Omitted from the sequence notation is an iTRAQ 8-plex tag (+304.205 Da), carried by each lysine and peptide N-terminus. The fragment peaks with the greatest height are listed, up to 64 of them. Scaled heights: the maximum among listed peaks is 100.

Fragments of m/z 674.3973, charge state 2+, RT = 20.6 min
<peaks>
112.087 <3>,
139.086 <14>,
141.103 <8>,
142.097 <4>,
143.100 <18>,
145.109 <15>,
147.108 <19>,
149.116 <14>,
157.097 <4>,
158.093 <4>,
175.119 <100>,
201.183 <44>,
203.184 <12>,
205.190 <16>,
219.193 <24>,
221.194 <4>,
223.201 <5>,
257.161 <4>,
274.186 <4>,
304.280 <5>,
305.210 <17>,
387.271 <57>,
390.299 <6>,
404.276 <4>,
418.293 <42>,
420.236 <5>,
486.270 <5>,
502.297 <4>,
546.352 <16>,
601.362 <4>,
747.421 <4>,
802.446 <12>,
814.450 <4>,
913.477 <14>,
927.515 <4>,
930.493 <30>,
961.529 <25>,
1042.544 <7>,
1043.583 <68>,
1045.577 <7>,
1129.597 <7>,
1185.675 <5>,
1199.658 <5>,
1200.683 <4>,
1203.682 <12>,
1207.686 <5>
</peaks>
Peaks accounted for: 175.119 y1; 274.186 y2; 387.271 y3; 502.297 y4; 601.362 y5; 802.446 y7; 930.493 y8; 418.293 b1; 546.352 b2; 747.421 b4; 961.529 b6; 158.093 y1-NH3; 257.161 y2-NH3; 913.477 y8-NH3; 390.299 a1; 112.087 imm(R-NH3); 305.210 intact tag
Peptide: LQSNVDIVR (99%)
Formula: C51[13C]7H102N17[15N]O18 | Precursor error: -1.8 ppm | Explained intensity: 50% | Cleavages seen: 7 of 8 | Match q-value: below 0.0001 | Residues whose order the peaks leave open: S3-N4

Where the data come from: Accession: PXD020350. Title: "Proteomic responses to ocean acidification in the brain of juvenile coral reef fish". The biological source of the sample is Acanthochromis polyacanthus. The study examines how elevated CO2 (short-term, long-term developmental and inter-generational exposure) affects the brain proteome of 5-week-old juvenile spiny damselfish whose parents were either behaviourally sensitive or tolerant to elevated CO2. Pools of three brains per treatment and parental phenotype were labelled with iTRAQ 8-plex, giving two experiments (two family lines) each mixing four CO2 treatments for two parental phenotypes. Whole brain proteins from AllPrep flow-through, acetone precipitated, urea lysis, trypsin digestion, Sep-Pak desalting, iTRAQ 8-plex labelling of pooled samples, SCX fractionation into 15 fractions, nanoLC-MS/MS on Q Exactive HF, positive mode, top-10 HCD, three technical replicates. Sample details: material: whole brain; time: juvenile, 5 weeks old; extract: protein, tryptic peptides, SCX fractionated; mixed channels: control and elevated CO2 (short-term, long-term, inter-generational) for sensitive and tolerant parental phenotypes. Proteins were proteolysed with trypsin. Note that the instrument was Q Exactive HF.